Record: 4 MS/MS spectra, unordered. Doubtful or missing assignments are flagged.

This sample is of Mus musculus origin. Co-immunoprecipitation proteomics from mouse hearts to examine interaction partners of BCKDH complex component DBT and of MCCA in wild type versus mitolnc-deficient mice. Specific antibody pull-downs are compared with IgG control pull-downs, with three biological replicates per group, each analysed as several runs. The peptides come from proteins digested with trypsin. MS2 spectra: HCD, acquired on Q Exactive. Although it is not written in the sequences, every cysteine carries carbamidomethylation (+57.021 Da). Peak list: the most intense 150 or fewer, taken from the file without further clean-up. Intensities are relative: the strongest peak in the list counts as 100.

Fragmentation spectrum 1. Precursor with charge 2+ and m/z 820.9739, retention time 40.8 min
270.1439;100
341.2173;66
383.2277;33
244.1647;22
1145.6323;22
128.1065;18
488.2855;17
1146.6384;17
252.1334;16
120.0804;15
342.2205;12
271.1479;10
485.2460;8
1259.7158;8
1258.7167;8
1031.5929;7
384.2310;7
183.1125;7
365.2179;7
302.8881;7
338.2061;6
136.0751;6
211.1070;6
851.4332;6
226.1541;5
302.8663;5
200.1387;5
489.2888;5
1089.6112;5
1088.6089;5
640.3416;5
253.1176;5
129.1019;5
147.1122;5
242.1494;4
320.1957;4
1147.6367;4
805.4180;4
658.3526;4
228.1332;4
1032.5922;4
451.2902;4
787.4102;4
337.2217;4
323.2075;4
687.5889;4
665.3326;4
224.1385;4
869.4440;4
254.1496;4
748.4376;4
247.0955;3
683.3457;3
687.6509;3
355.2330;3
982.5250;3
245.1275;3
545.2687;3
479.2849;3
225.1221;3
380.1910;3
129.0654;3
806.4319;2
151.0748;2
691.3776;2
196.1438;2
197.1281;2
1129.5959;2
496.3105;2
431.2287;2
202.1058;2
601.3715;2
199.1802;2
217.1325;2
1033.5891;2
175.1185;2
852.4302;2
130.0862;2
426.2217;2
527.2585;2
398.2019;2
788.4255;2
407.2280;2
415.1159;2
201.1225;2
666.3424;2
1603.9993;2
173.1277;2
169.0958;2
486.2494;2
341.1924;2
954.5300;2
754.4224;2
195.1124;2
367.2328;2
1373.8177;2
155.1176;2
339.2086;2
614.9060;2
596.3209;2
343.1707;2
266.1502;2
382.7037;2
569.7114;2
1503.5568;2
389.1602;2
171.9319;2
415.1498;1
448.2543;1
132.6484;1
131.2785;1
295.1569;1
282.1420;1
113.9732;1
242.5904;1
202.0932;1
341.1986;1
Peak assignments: 147.1122 (y1) | 244.1647 (y2) | 341.2173 (y3) | 488.2855 (y4) | 601.3715 (y5) | 748.4376 (y6) | 1031.5929 (y9) | 1088.6089 (y10) | 1145.6323 (y11) | 1258.7167 (y12) | 169.0958 (b2) | 270.1439 (b3) | 383.2277 (b4) | 496.3105 (b5) | 129.1019 (y1-H2O) | 130.0862 (y1-NH3) | 226.1541 (y2-H2O) | 323.2075 (y3-H2O) | 252.1334 (b3-H2O) | 365.2179 (b4-H2O) | 242.1494 (a3) | 355.2330 (a4) | 195.1124 (PP internal) | 217.1325 (FP-CO internal) | 228.1332 (LGG internal) | 245.1275 (FP internal) | 431.2287 (PSVF internal) | 691.3776 (PSVFIF internal) | 120.0804 (immonium F) | 271.1479 (b3 iso1) | 342.2205 (y3 iso1) | 384.2310 (b4 iso1) | 489.2888 (y4 iso1) | 1032.5922 (y9 iso1) | 1033.5891 (y9 iso2) | 1089.6112 (y10 iso1) | 1146.6384 (y11 iso1) | 1147.6367 (y11 iso2) | 1259.7158 (y12 iso1)
Call: APTLLGGPSVFIFPPK, probability 75%

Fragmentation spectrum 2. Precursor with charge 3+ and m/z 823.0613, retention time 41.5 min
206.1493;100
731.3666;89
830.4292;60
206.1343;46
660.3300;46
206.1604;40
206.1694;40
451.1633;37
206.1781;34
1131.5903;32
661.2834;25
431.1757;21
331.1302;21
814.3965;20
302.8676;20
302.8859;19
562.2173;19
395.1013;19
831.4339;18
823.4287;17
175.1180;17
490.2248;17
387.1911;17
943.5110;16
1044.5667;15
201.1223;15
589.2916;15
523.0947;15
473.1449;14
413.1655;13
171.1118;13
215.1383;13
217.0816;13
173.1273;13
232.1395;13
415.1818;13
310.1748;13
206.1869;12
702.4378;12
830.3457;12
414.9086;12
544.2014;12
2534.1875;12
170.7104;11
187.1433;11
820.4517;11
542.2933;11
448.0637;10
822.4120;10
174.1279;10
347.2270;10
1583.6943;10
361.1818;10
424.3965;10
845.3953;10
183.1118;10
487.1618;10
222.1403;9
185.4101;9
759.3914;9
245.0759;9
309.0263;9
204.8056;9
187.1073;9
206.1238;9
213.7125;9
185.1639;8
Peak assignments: 175.1180 (y1) | 232.1395 (y2) | 361.1818 (y3) | 490.2248 (y4) | 589.2916 (y5) | 660.3300 (y6) | 731.3666 (y7) | 830.4292 (y8) | 943.5110 (y9) | 1044.5667 (y10) | 1131.5903 (y11) | 431.1757 (b4) | 562.2173 (b5) | 661.2834 (b6) | 845.3953 (b8) | 413.1655 (b4-H2O) | 544.2014 (b5-H2O) | 187.1073 (a2) | 415.1818 (LADD internal) | 831.4339 (y8 iso1)
Call: (ac)-TASEMVLADDNFSTIVAAVEEGR, probability 80%

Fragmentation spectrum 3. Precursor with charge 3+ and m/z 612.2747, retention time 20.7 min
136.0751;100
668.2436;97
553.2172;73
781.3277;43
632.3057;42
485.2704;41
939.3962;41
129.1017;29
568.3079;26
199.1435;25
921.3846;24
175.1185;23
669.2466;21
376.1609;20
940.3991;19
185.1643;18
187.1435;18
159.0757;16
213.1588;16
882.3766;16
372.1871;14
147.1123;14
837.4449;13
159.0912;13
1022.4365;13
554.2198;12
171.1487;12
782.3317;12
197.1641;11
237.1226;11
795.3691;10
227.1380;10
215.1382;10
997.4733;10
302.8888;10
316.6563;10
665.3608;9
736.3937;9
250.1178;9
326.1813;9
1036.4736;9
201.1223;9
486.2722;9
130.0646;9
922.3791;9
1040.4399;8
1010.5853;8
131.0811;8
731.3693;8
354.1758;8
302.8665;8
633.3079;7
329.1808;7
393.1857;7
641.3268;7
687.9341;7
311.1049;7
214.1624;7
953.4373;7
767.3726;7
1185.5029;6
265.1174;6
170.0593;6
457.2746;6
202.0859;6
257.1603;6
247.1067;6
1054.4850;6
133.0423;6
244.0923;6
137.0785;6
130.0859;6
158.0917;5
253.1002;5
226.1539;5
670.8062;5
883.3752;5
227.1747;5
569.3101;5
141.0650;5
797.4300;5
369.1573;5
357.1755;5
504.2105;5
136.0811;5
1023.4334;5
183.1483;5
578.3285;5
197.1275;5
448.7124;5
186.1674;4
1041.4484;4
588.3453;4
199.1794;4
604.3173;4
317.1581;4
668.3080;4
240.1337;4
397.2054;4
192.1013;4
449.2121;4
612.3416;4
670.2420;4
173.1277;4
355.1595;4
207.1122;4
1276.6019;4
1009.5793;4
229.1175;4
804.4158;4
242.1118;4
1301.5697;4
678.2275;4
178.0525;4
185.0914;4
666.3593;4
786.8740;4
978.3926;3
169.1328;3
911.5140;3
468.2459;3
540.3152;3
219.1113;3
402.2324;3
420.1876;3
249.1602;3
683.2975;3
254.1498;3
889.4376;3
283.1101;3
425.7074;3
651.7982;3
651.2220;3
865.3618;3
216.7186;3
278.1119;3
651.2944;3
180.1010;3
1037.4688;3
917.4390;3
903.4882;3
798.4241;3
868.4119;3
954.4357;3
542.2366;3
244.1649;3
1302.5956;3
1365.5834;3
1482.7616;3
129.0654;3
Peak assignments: 175.1185 (y1) | 393.1857 (y2) | 553.2172 (y3) | 668.2436 (y4) | 781.3277 (y5) | 882.3766 (y6) | 939.3962 (y7) | 1040.4399 (y8) | 257.1603 (b3) | 372.1871 (b4) | 485.2704 (b5) | 632.3057 (b6) | 316.6563 (b6++) | 795.3691 (b7) | 448.7124 (b8++) | 953.4373 (b9) | 1054.4850 (b10) | 158.0917 (y1-NH3) | 376.1609 (y2-NH3) | 651.2220 (y4-NH3) | 921.3846 (y7-H2O) | 1022.4365 (y8-H2O) | 1185.5029 (y9-H2O) | 240.1337 (b3-NH3) | 354.1758 (b4-H2O) | 355.1595 (b4-NH3) | 468.2459 (b5-NH3) | 568.3079 (b6-CH4SO) | 731.3693 (b7-CH4SO) | 889.4376 (b9-CH4SO) | 1036.4736 (b10-H2O) | 457.2746 (a5) | 767.3726 (a7) | 129.0654 (GA internal) | 131.0811 (TG-CO internal) | 141.0650 (TG-H2O internal) | 159.0757 (TG internal) | 187.1435 (TL-CO internal) | 197.1275 (TL-H2O internal) | 201.1223 (DI-CO internal) | 215.1382 (TL internal) | 229.1175 (DI internal) | 237.1226 (YT-CO internal) | 244.0923 (GAD internal) | 247.1067 (YT-H2O internal) | 265.1174 (YT internal) | 283.1101 (M(ox)Y-CO internal) | 311.1049 (M(ox)Y internal) | 357.1755 (GADI internal) | 133.0423 (immonium C(cam)) | 136.0751 (immonium Y) | 159.0912 (immonium W) | 137.0785 (immonium Y iso1) | 317.1581 (b6++ iso1) | 449.2121 (b8++ iso1) | 486.2722 (b5 iso1) | 554.2198 (y3 iso1) | 569.3101 (b6-CH4SO iso1) | 633.3079 (b6 iso1) | 669.2466 (y4 iso1) | 782.3317 (y5 iso1) | 883.3752 (y6 iso1) | 940.3991 (y7 iso1) | 954.4357 (b9 iso1) | 1023.4334 (y8-H2O iso1) | 1037.4688 (b10-H2O iso1) | 1041.4484 (y8 iso1)
Call: KGADIM(ox)YTGTLDCW(diox)R, probability 90%
Theoretical neutral mass: 1833.8026 Da | Protein match: ADP/ATP translocase 1 (Slc25a4, P48962) | Taxon: Mus musculus

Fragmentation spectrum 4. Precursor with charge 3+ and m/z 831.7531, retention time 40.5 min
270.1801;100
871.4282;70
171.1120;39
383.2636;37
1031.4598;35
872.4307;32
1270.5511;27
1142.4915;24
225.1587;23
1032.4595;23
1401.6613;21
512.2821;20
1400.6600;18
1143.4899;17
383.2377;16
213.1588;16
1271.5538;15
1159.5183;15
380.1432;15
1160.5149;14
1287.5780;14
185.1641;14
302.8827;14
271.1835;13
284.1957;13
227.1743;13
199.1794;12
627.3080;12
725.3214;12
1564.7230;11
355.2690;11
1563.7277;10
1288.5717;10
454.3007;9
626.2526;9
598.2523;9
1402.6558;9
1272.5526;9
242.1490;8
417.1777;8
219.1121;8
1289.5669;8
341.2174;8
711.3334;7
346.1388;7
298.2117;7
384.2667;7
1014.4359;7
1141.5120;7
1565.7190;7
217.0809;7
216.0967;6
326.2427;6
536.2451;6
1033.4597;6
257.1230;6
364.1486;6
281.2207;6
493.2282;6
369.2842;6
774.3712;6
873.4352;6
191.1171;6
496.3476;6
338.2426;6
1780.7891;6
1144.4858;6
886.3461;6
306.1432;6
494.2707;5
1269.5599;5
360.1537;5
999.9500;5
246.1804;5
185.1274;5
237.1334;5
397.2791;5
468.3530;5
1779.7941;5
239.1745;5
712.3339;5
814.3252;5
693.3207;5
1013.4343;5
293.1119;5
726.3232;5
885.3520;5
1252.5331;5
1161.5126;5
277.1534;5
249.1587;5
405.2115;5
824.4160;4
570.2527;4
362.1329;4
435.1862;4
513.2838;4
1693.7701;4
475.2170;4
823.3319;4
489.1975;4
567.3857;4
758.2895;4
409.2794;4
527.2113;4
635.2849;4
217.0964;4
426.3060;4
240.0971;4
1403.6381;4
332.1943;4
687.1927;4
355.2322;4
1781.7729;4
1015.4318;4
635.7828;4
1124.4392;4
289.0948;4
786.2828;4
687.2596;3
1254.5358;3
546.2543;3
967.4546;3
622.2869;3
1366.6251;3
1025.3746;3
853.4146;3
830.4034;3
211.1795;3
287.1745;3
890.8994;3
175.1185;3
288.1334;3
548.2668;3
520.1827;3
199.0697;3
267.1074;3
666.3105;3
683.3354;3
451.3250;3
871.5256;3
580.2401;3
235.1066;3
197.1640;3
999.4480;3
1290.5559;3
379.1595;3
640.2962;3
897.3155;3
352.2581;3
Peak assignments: 246.1804 (y2) | 383.2377 (y3) | 512.2821 (y4) | 627.3080 (y5) | 774.3712 (y6) | 871.4282 (y7) | 1031.4598 (y8) | 1159.5183 (y9) | 1287.5780 (y10) | 1400.6600 (y11) | 1563.7277 (y12) | 1779.7941 (y14) | 999.4480 (y16++) | 171.1120 (b2) | 270.1801 (b3) | 383.2636 (b4) | 496.3476 (b5) | 567.3857 (b6) | 494.2707 (y4-H2O) | 853.4146 (y7-H2O) | 1014.4359 (y8-NH3) | 1141.5120 (y9-H2O) | 1142.4915 (y9-NH3) | 1269.5599 (y10-H2O) | 1270.5511 (y10-NH3) | 635.2849 (y10-H2O++) | 355.2690 (a4) | 468.3530 (a5) | 185.1274 (IA internal) | 185.1641 (LV-CO internal) | 191.1171 (AF-CO internal) | 199.0697 (SQ(deam)-H2O internal) | 199.1794 (LI-CO internal) | 213.1588 (LV internal) | 217.0809 (SQ(deam) internal) | 217.0964 (FS-H2O internal) | 219.1121 (AF internal) | 227.1743 (LI internal) | 235.1066 (FS internal) | 237.1334 (HV internal) | 242.1490 (LQ internal) | 249.1587 (YL-CO internal) | 257.1230 (QQ internal) | 267.1074 (EH internal) | 277.1534 (YL internal) | 288.1334 (AFS-H2O internal) | 289.0948 (QC internal) | 293.1119 (Q(deam)Y internal) | 298.2117 (LIA internal) | 306.1432 (AFS internal) | 326.2427 (LVL internal) | 332.1943 (IAF internal) | 346.1388 (FSQ(deam)-H2O internal) | 360.1537 (PFD internal) | 362.1329 (SQ(deam)Y-H2O internal) | 364.1486 (FSQ(deam) internal) | 380.1432 (SQ(deam)Y internal) | 397.2791 (VLIA internal) | 405.2115 (YLQ internal) | 435.1862 (AFSQ(deam) internal) | 489.1975 (PFDE internal) | 493.2282 (SQ(deam)YL internal) | 520.1827 (CPFD internal) | 527.2113 (FSQ(deam)Y internal) | 626.2526 (PFDEH internal) | 725.3214 (PFDEHV internal) | 271.1835 (b3 iso1) | 384.2667 (b4 iso1) | 513.2838 (y4 iso1) | 635.7828 (y10-H2O++ iso1) | 726.3232 (PFDEHV internal iso1) | 872.4307 (y7 iso1) | 873.4352 (y7 iso2) | 999.9500 (y16++ iso1) | 1015.4318 (y8-NH3 iso1) | 1032.4595 (y8 iso1) | 1033.4597 (y8 iso2) | 1143.4899 (y9-NH3 iso1) | 1144.4858 (y9-NH3 iso2) | 1160.5149 (y9 iso1) | 1161.5126 (y9 iso2) | 1271.5538 (y10-NH3 iso1) | 1272.5526 (y10-NH3 iso2) | 1288.5717 (y10 iso1) | 1289.5669 (y10 iso2) | 1401.6613 (y11 iso1) | 1402.6558 (y11 iso2) | 1564.7230 (y12 iso1) | 1565.7190 (y12 iso2) | 1780.7891 (y14 iso1)
Call: GLVLIAFSQ(deam)YLQQCPFDEHVK, probability 85%; or GLVLIAFSQYLQQCPFDEHVK picked at isotope +1, probability 10%
Deamidation and a 13C precursor both add about 1 Da.
Theoretical neutral mass: 2492.2410 Da | Protein match: Albumin (ALB, P02769) | Taxon: Bos taurus